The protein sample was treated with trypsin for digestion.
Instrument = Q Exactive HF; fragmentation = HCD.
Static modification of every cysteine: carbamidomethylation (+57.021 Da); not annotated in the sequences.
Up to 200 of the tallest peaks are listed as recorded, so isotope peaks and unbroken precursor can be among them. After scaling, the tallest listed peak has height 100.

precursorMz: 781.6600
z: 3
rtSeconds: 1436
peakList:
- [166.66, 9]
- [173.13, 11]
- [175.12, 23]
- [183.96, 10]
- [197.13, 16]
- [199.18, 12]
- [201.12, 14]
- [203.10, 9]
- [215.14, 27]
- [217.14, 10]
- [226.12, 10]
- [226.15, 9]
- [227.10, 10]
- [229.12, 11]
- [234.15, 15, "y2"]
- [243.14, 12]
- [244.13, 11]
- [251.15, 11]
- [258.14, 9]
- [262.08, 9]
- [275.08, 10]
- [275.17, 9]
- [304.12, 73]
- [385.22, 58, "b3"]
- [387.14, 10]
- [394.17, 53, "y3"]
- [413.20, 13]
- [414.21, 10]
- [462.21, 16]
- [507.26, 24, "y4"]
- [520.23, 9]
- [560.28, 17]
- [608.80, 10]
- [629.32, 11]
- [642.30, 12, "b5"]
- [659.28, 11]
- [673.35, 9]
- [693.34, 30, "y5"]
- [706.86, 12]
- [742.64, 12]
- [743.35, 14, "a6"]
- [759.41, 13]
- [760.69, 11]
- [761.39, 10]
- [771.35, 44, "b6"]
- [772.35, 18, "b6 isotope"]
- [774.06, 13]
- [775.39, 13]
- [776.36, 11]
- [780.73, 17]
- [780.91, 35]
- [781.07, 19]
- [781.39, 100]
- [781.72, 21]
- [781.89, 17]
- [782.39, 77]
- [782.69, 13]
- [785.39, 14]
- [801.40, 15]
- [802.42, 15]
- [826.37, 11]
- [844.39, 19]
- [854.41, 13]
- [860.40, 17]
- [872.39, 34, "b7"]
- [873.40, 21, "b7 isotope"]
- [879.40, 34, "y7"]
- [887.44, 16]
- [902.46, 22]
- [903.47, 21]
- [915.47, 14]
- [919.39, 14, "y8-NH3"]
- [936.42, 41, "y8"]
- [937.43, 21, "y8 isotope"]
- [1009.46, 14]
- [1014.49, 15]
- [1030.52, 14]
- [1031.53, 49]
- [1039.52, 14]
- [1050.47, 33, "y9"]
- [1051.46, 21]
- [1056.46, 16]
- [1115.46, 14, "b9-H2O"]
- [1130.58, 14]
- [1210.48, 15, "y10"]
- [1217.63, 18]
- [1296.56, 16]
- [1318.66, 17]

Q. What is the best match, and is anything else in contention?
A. RVEPCETCTCNGGEWLCSK (high)

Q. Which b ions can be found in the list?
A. b3, b5, b6 and b7.

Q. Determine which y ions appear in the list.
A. y2, y3, y4, y5, y7, y8, y9 and y10.